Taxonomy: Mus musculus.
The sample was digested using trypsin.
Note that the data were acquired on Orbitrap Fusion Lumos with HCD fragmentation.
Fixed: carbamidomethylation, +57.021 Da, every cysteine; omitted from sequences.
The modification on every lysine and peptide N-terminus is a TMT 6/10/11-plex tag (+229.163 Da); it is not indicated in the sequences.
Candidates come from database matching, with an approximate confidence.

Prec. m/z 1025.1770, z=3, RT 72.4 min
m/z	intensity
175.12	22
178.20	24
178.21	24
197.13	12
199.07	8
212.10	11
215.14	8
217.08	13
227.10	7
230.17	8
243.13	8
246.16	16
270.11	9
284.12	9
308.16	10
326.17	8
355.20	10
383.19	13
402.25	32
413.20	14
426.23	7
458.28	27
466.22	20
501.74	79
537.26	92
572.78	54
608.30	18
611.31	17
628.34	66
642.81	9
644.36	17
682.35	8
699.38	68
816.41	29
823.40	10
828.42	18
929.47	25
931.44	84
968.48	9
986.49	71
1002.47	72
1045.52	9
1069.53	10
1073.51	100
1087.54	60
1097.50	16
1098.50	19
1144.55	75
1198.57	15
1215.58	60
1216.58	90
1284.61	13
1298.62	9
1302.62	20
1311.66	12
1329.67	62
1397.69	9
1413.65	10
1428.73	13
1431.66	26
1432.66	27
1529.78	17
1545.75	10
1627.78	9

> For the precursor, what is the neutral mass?
3072.509 Da [(m/z − 1.00728) × 3].

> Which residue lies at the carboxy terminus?
R, that is, arginine.

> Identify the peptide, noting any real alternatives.
IDWGDDAAAASEITVLETGTEAPEGVAR
Confidence: 99%

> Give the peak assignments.
175.12 y1; 246.16 y2; 402.25 y4; 628.34 y6; 699.38 y7; 828.42 y8; 929.47 y9; 986.49 y10; 1087.54 y11; 1216.58 y12; 1329.67 y13; 1428.73 y14; 1529.78 y15; 458.28 b2; 644.36 b3; 816.41 b5; 931.44 b6; 1002.47 b7; 1073.51 b8; 1144.55 b9; 1215.58 b10; 1302.62 b11; 1431.66 b12; 611.31 y6-17; 682.35 y7-17; 968.48 y10-18; 1069.53 y11-18; 1198.57 y12-18; 1311.66 y13-18; 1284.61 b11-18; 1413.65 b12-18; 1627.78 b14-18; 1045.52 a8; 197.13 internal IT-18; 199.07 internal SE-18; 215.14 internal IT; 217.08 internal SE; 227.10 internal PE; 243.13 internal EI; 284.12 internal PEG; 383.19 internal PEGV; 230.17 intact tag; 1432.66 b12 13C